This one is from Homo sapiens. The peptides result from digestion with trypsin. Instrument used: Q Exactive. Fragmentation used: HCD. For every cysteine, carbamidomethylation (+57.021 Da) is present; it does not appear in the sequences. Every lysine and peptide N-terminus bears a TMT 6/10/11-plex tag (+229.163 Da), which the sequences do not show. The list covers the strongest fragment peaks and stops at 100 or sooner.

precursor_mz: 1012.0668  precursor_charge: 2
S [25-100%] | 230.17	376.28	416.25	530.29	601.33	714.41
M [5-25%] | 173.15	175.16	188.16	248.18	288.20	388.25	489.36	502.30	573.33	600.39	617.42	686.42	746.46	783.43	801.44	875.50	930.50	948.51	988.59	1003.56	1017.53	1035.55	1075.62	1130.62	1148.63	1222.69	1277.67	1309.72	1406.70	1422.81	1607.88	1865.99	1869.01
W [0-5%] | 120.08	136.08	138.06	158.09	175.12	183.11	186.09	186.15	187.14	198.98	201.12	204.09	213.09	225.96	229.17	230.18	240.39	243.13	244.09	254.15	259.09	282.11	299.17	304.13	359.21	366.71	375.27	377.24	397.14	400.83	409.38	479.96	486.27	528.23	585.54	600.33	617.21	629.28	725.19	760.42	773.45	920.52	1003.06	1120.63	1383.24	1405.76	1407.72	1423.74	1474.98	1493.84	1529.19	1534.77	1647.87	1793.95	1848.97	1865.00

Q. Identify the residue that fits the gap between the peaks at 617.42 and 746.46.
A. The spacing comes out at 129.04. That corresponds to glutamate (E), residue mass 129.04.

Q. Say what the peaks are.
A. 376.28: y1 +K, 489.36: y2 +L, 617.42: y3 +Q, 746.46: y4 +E, 875.50: y5 +E, 988.59: y6 +I, 1075.62: y7 +S, 1222.69: y8 +F, 1309.72: y9 +S, 1422.81: y10 +L, 1493.84: y11 +A, 1607.88: y12 +N, 416.25: b1 +W, 530.29: b2 +N, 601.33: b3 +A, 714.41: b4 +L, 801.44: b5 +S, 948.51: b6 +F, 1035.55: b7 +S, 1148.63: b8 +I, 1277.67: b9 +E, 1534.77: b11 +EQ, 1647.87: b12 +L, 600.39: y3-NH3, 783.43: b5-H2O, 930.50: b6-H2O, 1017.53: b7-H2O, 1130.62: b8-H2O, 388.25: a1, 502.30: a2, 573.33: a3, 686.42: a4, 773.45: a5, 920.52: a6, 1120.63: a8, 1003.06: p-H2O 2+, 1003.56: p-NH3 2+, 158.09: int. NA-CO, 183.11: int. LS-H2O, 186.09: int. NA, 201.12: int. LS, 243.13: int. IE, 259.09: int. EE, 299.17: int. NAL, 120.08: immonium F, 230.17: whole tag

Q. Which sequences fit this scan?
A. WNALSFSIEEQLK
Confidence in the match: 99%

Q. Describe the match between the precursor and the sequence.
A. We calculate m/z 1012.0669, so the error is -0.1 ppm.

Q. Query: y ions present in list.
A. y1, y2, y3, y4, y5, y6, y7, y8, y9, y10, y11 and y12.

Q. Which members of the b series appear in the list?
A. b1, b2, b3, b4, b5, b6, b7, b8, b9, b11 and b12.

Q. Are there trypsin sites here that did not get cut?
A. None were missed.